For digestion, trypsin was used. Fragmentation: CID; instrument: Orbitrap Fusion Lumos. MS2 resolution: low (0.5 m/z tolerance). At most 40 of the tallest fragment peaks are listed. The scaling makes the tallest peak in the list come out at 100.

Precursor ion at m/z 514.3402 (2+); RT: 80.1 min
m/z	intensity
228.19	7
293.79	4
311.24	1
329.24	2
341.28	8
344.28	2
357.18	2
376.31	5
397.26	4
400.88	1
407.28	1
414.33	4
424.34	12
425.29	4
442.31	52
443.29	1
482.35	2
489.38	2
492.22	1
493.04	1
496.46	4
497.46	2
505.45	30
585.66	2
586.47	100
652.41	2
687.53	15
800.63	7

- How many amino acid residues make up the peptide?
  7 amino acid residues.

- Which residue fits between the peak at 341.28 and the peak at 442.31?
  The separation is 101.03, consistent with threonine (T) at residue mass 101.05.

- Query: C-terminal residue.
  Lysine, i.e. K.

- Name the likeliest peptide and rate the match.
  1. INLTPLK[TMT6plex] (prob. 99%)

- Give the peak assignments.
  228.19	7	b2
293.79	4	?
311.24	1	?
329.24	2	?
341.28	8	b3
344.28	2	y4(2+)
357.18	2	?
376.31	5	y1
397.26	4	?
400.88	1	?
407.28	1	?
414.33	4	a4
424.34	12	b4-H2O
425.29	4	?
442.31	52	b4
443.29	1	b4 iso1
482.35	2	?
489.38	2	y2
492.22	1	?
493.04	1	?
496.46	4	?
497.46	2	?
505.45	30	p-H2O(2+)
585.66	2	?
586.47	100	y3
652.41	2	b6
687.53	15	y4
800.63	7	y5

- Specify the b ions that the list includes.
  b2, b3, b4 and b6.

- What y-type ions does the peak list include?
  y1, y2, y3, y4 and y5.